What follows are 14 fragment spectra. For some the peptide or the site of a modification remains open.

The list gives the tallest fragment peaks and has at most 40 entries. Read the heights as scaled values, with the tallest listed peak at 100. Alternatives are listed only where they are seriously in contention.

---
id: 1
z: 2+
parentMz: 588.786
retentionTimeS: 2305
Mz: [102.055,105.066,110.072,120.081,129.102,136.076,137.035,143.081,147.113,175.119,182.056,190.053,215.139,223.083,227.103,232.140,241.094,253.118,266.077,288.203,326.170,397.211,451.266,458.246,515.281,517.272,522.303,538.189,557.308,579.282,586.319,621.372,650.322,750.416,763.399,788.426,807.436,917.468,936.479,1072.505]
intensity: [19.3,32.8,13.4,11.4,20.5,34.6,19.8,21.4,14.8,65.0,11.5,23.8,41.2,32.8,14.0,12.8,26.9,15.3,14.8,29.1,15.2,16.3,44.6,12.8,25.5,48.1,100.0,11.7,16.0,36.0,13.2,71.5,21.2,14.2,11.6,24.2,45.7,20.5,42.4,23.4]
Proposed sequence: SH[+15.9949]EGEVAYIR, probability 0.75
What each peak is:
102.06 → immonium E
110.07 → immonium H
136.08 → immonium Y
175.12 → y1
223.08 → b2-H2O
241.09 → b2
288.20 → y2
451.27 → y3
522.30 → y4
538.19 → b5-H2O
621.37 → y5
750.42 → y6
807.44 → y7
936.48 → y8
1072.51 → y9-NH3

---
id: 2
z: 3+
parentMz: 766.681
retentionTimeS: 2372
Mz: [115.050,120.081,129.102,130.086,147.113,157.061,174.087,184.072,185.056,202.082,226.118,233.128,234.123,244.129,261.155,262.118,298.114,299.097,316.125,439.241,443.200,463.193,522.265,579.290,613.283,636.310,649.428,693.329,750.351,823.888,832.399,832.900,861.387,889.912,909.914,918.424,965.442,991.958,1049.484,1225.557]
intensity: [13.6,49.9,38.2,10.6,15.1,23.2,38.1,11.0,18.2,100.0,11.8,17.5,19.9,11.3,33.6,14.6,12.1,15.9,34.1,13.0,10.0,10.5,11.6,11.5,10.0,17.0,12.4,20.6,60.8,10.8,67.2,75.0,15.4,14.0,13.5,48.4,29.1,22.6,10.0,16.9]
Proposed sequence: NSNFGN[+0.9840]NRPAPYSQGGGGGGFNK, probability 0.95
Calculated monoisotopic mass: 2297.0210 Da
What each peak is:
115.05 → int(GG)
120.08 → immonium F
129.10 → y1-H2O
130.09 → y1-NH3
147.11 → y1
174.09 → a2
184.07 → b2-H2O
185.06 → b2-NH3
202.08 → b2
233.13 → y4 2+
234.12 → int(NF-CO)
244.13 → y2-NH3
261.16 → y2
262.12 → int(NF)
298.11 → b3-H2O
299.10 → b3-NH3
316.13 → b3
439.24 → int(NRPA)
443.20 → int(GN[+0.9840]NR)
463.19 → b4
522.27 → y5
579.29 → y6
613.28 → y13 2+
636.31 → y7
693.33 → y8
750.35 → y9
823.89 → y17-NH3 2+
832.40 → y17 2+
832.90 → y17 2+ M+1
861.39 → y10-NH3
889.91 → y18 2+
909.91 → y19-NH3 2+
918.42 → y19 2+
965.44 → y11
991.96 → y20 2+
1225.56 → y13

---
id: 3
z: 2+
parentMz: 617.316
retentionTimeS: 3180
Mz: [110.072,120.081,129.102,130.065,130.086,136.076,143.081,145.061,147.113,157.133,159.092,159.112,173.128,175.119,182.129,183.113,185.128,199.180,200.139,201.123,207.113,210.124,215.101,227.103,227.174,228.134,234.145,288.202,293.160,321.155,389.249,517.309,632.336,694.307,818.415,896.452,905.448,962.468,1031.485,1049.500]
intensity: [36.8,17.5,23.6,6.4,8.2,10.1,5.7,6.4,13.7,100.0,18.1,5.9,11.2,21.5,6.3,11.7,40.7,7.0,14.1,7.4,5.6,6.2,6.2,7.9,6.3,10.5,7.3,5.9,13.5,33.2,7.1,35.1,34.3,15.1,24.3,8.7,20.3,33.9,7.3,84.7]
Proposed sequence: ALSGSWDQTLR, probability 0.99
Calculated monoisotopic mass: 1232.6149 Da
What each peak is:
145.06 → int(SG)
157.13 → a2
159.09 → immonium W
173.13 → int(LS-CO)
175.12 → y1
183.11 → int(LS-H2O)
185.13 → b2
201.12 → int(LS)
288.20 → y2
389.25 → y3
517.31 → y4
632.34 → y5
818.42 → y6
905.45 → y7
962.47 → y8
1031.49 → y9-H2O
1049.50 → y9

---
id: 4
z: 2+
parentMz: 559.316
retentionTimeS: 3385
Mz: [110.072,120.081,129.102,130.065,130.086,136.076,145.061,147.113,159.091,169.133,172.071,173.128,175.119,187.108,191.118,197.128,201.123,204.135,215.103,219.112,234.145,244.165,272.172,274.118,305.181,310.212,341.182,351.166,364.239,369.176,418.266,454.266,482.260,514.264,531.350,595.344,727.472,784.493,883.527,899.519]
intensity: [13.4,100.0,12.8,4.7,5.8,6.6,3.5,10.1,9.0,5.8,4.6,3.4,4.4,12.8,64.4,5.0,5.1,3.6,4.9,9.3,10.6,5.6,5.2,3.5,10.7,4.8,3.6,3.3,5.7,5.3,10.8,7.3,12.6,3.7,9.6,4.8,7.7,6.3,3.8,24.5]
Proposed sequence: AFN[+0.9840]GPVLIASK, probability 0.99
Calculated monoisotopic mass: 1116.6179 Da
What each peak is:
120.08 → immonium F
129.10 → y1-H2O
130.09 → y1-NH3
147.11 → y1
169.13 → int(PV-CO)
191.12 → a2
197.13 → int(PV)
219.11 → b2
234.15 → y2
305.18 → y3
310.21 → int(PVL)
364.24 → y7 2+
369.18 → int(N[+0.9840]GPV)
418.27 → y4
531.35 → y5
727.47 → y7
784.49 → y8
899.52 → y9

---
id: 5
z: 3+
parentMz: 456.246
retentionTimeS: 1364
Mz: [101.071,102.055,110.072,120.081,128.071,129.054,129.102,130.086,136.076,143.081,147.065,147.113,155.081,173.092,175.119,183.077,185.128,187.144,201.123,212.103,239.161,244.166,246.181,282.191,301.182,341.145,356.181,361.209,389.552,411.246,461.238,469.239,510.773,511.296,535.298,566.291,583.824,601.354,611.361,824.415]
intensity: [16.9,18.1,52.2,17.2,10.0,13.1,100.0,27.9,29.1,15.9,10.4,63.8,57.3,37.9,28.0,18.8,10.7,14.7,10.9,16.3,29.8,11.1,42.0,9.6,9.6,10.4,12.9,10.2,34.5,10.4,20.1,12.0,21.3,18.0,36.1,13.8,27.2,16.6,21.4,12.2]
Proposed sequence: EAPPNEKP[+15.9949]EIVK, probability 0.40
What each peak is:
102.06 → a1
129.10 → y1-H2O
130.09 → y1-NH3
147.11 → y1
173.09 → a2
183.08 → b2-H2O
246.18 → y2
301.18 → y5 2+
341.15 → int(PNE)
356.18 → int(P[+15.9949]EI)
389.55 → y10 3+
469.24 → int(PNEK)
535.30 → y9 2+
566.29 → int(PPNEK)
583.82 → y10 2+
601.35 → y5

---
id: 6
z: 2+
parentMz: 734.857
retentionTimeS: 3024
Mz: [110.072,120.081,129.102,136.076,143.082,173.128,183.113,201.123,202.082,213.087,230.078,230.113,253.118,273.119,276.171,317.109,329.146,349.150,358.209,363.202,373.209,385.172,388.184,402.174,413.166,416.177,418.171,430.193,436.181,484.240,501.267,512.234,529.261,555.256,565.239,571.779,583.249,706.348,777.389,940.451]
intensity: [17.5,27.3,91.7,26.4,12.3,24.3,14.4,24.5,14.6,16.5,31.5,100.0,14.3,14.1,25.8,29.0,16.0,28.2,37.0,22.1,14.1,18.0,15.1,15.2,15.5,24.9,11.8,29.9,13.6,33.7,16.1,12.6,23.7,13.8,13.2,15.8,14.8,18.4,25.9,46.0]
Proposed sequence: LSDNVYANSFKPN, probability 0.99
Calculated monoisotopic mass: 1467.6994 Da
What each peak is:
120.08 → immonium F
136.08 → immonium Y
173.13 → a2
183.11 → b2-H2O
201.12 → b2
202.08 → int(NS)
213.09 → y2-NH3
230.08 → int(DN)
230.11 → y2
273.12 → int(ANS)
276.17 → int(FK)
317.11 → int(SDN)
329.15 → int(DNV)
349.15 → int(YAN)
358.21 → y3
363.20 → int(SFK)
413.17 → b4-NH3
416.18 → int(SDNV)
430.19 → b4
436.18 → int(YANS)
501.27 → a5
512.23 → b5-NH3
529.26 → b5
706.35 → y6
777.39 → y7
940.45 → y8

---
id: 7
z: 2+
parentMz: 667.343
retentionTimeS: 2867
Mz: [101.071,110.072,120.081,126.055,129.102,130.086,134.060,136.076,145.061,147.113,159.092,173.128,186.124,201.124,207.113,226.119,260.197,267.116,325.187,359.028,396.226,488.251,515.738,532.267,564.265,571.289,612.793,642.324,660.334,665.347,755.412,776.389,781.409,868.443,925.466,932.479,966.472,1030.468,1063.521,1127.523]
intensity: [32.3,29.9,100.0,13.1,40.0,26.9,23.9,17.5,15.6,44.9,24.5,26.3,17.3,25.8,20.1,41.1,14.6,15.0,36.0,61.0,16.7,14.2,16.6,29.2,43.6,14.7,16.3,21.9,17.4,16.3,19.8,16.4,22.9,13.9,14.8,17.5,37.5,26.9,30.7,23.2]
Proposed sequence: SLAEGVQSLGESR with an M+1 precursor, probability 0.45
What each peak is:
101.07 → immonium Q
173.13 → a2
201.12 → b2
776.39 → y7
868.44 → b9-NH3
925.47 → b10-NH3
932.48 → y9

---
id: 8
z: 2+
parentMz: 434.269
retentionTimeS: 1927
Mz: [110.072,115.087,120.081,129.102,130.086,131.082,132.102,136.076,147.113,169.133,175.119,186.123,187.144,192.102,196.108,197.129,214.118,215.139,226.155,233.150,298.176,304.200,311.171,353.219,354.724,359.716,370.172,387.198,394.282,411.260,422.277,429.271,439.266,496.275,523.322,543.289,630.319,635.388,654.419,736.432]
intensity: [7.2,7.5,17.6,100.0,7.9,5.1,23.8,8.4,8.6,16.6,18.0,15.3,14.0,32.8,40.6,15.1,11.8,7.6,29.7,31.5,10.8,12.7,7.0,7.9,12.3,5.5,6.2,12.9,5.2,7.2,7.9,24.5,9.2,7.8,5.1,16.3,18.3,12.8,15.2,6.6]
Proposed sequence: [+27.9949]-GKPKPVTL, probability 0.60; else GK[+27.9949]PKPVTL, probability 0.25
Same sequence; the site is what is uncertain.
What each peak is for the leading candidate:
132.10 → y1
186.12 → a2
196.11 → b2-H2O
214.12 → b2
215.14 → y2-H2O
233.15 → y2
298.18 → int(PVT)
311.17 → b3
359.72 → b7-H2O 2+
411.26 → y4-H2O
422.28 → int(PKPV)
429.27 → y4
439.27 → b4
523.32 → int(PKPVT)
635.39 → b6
654.42 → y6
736.43 → b7

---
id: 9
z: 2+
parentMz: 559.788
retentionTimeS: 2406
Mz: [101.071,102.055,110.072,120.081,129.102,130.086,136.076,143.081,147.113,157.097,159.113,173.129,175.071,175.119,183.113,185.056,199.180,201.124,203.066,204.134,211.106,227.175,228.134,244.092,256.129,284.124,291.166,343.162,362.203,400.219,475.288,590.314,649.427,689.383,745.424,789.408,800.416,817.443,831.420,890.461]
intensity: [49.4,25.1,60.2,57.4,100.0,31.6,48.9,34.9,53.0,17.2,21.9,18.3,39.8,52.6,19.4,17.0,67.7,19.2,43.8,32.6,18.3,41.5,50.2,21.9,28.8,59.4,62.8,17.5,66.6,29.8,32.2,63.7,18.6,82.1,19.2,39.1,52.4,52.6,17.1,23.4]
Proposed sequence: DSVQVDIASGK, probability 0.99
Calculated monoisotopic mass: 1117.5615 Da
What each peak is:
101.07 → immonium Q
129.10 → y1-H2O
130.09 → y1-NH3
147.11 → y1
175.07 → a2
185.06 → b2-H2O
203.07 → b2
204.13 → y2
228.13 → int(VQ)
284.12 → b3-H2O
291.17 → y3
343.16 → int(QVD)
362.20 → y4
400.22 → y8-H2O 2+
475.29 → y5
590.31 → y6
689.38 → y7
800.42 → y8-NH3
817.44 → y8

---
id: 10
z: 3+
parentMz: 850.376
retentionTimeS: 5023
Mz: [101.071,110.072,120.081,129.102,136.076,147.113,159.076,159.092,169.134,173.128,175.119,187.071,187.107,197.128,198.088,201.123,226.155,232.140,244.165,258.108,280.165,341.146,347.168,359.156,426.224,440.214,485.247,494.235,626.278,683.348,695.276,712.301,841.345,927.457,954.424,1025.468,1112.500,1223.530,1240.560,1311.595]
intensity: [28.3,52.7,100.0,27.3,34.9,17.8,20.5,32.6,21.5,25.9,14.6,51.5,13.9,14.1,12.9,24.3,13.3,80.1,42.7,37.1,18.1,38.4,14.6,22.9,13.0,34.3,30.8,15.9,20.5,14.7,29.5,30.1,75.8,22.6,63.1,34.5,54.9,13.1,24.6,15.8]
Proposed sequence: GEATVTYDDTNAAQSAIEW[+31.9898]FDGR, probability 0.90
Calculated monoisotopic mass: 2548.0990 Da
What each peak is:
101.07 → immonium Q
120.08 → immonium F
136.08 → immonium Y
159.08 → a2
159.09 → immonium W
173.13 → int(TV-CO)
175.12 → y1
187.07 → b2
201.12 → int(TV)
232.14 → y2
258.11 → b3
341.15 → b4-H2O
347.17 → y3
359.16 → b4
440.21 → b5-H2O
494.24 → y4
695.28 → y5-NH3
712.30 → y5
841.35 → y6
954.42 → y7
1025.47 → y8
1112.50 → y9
1223.53 → y10-NH3
1240.56 → y10
1311.60 → y11

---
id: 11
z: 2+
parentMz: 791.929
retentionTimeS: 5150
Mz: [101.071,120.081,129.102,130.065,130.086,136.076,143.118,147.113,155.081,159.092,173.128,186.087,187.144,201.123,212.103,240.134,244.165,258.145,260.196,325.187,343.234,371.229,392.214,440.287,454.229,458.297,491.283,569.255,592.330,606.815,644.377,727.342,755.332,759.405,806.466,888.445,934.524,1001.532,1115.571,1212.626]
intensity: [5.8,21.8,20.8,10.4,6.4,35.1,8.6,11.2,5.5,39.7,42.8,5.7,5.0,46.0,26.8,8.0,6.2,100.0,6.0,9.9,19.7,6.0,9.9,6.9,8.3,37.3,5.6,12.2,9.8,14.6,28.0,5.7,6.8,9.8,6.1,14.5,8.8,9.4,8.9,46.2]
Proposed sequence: unassigned

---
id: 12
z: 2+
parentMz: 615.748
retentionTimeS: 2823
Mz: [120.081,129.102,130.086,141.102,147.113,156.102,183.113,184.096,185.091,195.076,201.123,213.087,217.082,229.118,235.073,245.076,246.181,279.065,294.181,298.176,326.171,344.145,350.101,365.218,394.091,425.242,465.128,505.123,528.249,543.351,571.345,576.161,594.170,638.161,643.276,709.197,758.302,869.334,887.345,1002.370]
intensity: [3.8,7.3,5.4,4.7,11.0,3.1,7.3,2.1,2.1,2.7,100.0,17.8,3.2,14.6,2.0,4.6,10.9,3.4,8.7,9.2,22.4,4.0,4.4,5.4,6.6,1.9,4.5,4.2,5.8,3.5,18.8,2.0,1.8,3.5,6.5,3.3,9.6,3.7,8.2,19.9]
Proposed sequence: DLDEDDM[+31.9898]AFK, probability 0.90
Calculated monoisotopic mass: 1229.4758 Da
What each peak is:
120.08 → immonium F
129.10 → y1-H2O
130.09 → y1-NH3
147.11 → y1
201.12 → a2
217.08 → int(DE-CO)
229.12 → b2
235.07 → int(M[+31.9898]A)
245.08 → int(DE)
279.07 → int(DM[+31.9898])
294.18 → y2
344.15 → b3
350.10 → int(DM[+31.9898]A)
365.22 → y3
394.09 → int(DDM[+31.9898])
465.13 → int(DDM[+31.9898]A)
528.25 → y4
643.28 → y5
758.30 → y6
869.33 → y7-H2O
887.35 → y7
1002.37 → y8

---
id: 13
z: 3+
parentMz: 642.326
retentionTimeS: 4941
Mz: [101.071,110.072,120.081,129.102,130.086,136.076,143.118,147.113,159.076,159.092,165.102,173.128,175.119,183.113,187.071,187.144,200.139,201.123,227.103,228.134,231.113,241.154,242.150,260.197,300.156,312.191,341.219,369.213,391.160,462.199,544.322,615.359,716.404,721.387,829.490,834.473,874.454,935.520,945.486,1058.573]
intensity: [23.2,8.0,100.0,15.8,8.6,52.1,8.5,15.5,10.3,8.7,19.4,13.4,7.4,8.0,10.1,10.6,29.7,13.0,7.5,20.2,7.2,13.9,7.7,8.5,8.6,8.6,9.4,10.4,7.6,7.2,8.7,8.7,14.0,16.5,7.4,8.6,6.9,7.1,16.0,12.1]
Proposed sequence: DAIQNLN[+0.9840]GYTLNEFAIK, probability 0.75; else DAIQN[+0.9840]LNGYTLNEFAIK, probability 0.15
What each peak is for the leading candidate:
101.07 → immonium Q
120.08 → immonium F
129.10 → y1-H2O
130.09 → y1-NH3
136.08 → immonium Y
147.11 → y1
159.08 → a2
187.07 → b2
200.14 → int(NL-CO)
228.13 → int(NL)
242.15 → int(IQ)
260.20 → y2
300.16 → b3
391.16 → int(NEF)
462.20 → int(NEFA)
721.39 → y6
834.47 → y7
935.52 → y8

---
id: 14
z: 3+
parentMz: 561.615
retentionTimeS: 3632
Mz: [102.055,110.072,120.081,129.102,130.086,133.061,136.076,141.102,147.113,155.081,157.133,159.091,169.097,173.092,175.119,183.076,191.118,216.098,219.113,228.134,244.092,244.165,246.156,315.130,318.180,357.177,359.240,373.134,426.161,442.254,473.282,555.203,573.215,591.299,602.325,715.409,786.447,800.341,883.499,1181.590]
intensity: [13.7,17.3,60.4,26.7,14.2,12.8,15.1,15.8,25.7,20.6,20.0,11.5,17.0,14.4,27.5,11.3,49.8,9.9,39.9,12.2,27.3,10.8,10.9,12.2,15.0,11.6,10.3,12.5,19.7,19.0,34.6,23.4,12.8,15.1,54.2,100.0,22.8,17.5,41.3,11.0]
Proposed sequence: EAN[+0.9840]QEINPALENLAR, probability 0.70; else EANQ[+0.9840]EINPALENLAR, probability 0.30
Same sequence; the site is what is uncertain.
What each peak is for the leading candidate:
102.06 → a1
141.10 → int(PA-CO)
169.10 → int(PA)
173.09 → a2
175.12 → y1
183.08 → b2-H2O
216.10 → int(N[+0.9840]Q-CO)
228.13 → int(IN)
244.09 → int(N[+0.9840]Q)
246.16 → y2
315.13 → int(AN[+0.9840]Q)
357.18 → int(EIN)
359.24 → y3
373.13 → int(N[+0.9840]QE)
426.16 → b4-H2O
442.25 → y8 2+
473.28 → y4
555.20 → b5-H2O
573.22 → b5
602.33 → y5
715.41 → y6
786.45 → y7
800.34 → b7
883.50 → y8

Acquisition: The sample was sourced from Drosophila melanogaster. Digestion of the proteins employed trypsin. Instrument and fragmentation method: Q Exactive, HCD.